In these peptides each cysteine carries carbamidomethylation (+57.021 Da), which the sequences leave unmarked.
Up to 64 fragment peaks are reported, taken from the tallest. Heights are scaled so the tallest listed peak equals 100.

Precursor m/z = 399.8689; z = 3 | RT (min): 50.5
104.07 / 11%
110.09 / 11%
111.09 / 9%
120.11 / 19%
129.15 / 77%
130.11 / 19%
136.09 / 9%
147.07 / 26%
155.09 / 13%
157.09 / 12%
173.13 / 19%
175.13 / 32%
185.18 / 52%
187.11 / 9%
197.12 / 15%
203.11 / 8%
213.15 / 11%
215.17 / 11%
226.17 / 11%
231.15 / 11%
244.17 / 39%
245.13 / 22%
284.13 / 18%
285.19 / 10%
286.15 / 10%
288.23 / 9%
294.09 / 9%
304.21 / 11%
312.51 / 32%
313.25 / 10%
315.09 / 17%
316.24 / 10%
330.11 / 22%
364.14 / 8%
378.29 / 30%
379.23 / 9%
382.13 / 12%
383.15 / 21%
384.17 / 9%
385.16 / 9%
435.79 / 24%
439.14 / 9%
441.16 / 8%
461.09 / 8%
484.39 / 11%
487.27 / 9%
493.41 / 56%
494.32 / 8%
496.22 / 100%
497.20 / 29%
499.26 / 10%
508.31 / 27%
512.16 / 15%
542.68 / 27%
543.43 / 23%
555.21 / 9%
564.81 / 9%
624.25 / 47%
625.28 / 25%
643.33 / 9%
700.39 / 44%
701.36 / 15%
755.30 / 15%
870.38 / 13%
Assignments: y4 at 496.22 | y8++ at 493.41 | a2 at 185.18 | y5 at 624.25 | y1 at 175.13 | y5++ at 312.51 | y6++ at 378.29 | y4 isotope at 497.20 | y9++ at 542.68 | y5 isotope at 625.28 | y7++ at 435.79 | b9++ at 512.16 | y6 at 755.30 | y7 at 870.38 | y1-H2O at 157.09 | b2 at 213.15 | M immonium at 104.07 | Y immonium at 136.09 | y3 at 439.14
Rank 1: IVDDMKGYTR [very strong, 99%]
Elemental formula: C51H84N14O17S; Calculated mass: 1196.5860 Da; Error: -0.9 ppm; Matched intensity: 44%; Cleavages seen: 8 of 9; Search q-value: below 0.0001; Protein: Polynucleotide 5'-hydroxyl-kinase NOL9 (Nol9, Q3TZX8); Stretches of unproven order: Y8-T9

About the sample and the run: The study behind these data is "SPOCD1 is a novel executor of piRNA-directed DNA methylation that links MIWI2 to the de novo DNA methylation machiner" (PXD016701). The sample comes from Mus musculus. The study asks how the piRNA-guided protein MIWI2 directs de novo DNA methylation of young transposable elements in male foetal germ cells. Anti-HA affinity purifications from foetal testes of mice carrying HA-tagged SPOCD1 were compared with the same purification from wild-type testes to find SPOCD1-associated proteins, with lysates treated with benzonase. Sample details: material: foetal testis; time: embryonic day 16.5; genotype: Spocd1 HA-tagged (Spocd1HA/+); treatment: benzonase; extract: anti-HA immunoprecipitation. The peptides come from proteins digested with trypsin. Instrument = Orbitrap Fusion Lumos; fragmentation = HCD. Fragment tolerance: 0.5 m/z.